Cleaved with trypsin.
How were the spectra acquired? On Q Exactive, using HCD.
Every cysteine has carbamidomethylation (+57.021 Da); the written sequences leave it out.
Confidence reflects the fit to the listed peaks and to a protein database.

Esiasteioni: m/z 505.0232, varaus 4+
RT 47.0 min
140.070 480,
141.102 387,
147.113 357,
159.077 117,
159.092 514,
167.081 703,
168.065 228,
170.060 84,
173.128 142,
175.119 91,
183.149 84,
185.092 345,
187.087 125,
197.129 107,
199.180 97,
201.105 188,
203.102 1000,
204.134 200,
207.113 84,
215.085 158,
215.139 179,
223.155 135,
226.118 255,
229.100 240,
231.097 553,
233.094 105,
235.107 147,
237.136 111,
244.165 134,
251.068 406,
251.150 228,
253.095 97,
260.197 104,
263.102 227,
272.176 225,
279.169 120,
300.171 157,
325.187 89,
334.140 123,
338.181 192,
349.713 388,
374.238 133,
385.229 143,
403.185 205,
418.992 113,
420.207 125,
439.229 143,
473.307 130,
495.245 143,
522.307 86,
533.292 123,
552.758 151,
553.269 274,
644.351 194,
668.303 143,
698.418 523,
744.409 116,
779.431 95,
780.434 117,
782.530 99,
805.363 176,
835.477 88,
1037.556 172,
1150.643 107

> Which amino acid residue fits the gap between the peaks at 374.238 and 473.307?
Subtraction gives 99.069, which matches the residue mass of valine (V) (99.068).

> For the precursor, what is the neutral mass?
2016.064 Da [(m/z − 1.00728) × 4].

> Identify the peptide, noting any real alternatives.
TELWTVHLAMHPQVNLK (prob. 99%)

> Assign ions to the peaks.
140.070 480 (?),
141.102 387 (?),
147.113 357 (y_1),
159.077 117 (?),
159.092 514 (imm. W),
167.081 703 (?),
168.065 228 (?),
170.060 84 (?),
173.128 142 (?),
175.119 91 (?),
183.149 84 (?),
185.092 345 (?),
187.087 125 (?),
197.129 107 (?),
199.180 97 (?),
201.105 188 (?),
203.102 1000 (a_2),
204.134 200 (?),
207.113 84 (?),
215.085 158 (?),
215.139 179 (?),
223.155 135 (?),
226.118 255 (?),
229.100 240 (?),
231.097 553 (b_2),
233.094 105 (?),
235.107 147 (?),
237.136 111 (?),
244.165 134 (?),
251.068 406 (?),
251.150 228 (?),
253.095 97 (?),
260.197 104 (y_2),
263.102 227 (?),
272.176 225 (?),
279.169 120 (?),
300.171 157 (?),
325.187 89 (PQV internal),
334.140 123 (?),
338.181 192 (TVH internal),
349.713 388 (y_6^2),
374.238 133 (y_3),
385.229 143 (?),
403.185 205 (?),
418.992 113 (?),
420.207 125 (?),
439.229 143 (PQVN internal),
473.307 130 (y_4),
495.245 143 (?),
522.307 86 (?),
533.292 123 (?),
552.758 151 (?),
553.269 274 (?),
644.351 194 (y_11^2),
668.303 143 (?),
698.418 523 (y_6),
744.409 116 (y_13^2),
779.431 95 (?),
780.434 117 (?),
782.530 99 (?),
805.363 176 (?),
835.477 88 (y_7),
1037.556 172 (y_9),
1150.643 107 (y_10)